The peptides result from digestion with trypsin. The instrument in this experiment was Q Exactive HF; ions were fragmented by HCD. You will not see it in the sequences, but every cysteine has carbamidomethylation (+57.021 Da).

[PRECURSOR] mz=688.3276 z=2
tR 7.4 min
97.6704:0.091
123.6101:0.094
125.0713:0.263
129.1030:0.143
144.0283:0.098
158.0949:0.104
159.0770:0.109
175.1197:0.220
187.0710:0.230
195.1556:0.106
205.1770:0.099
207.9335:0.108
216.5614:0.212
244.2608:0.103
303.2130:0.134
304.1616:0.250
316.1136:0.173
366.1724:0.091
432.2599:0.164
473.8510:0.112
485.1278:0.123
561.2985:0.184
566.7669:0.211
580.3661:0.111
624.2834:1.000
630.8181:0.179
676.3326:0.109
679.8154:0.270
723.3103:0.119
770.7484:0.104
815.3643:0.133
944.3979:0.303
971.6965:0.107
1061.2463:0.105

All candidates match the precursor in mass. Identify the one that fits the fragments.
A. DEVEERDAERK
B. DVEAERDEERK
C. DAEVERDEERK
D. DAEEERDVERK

C; DAEVERDEERK.

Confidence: 0.99
Assigned peaks:
m/z 944.3979: b8
m/z 679.8154: precursor-NH3^2+
m/z 187.0710: b2
m/z 561.2985: y4
m/z 630.8181: y10^2+
m/z 316.1136: b3
m/z 432.2599: y3
m/z 129.1030: y1-H2O
m/z 303.2130: y2
m/z 815.3643: b7
m/z 159.0770: a2
m/z 676.3326: y5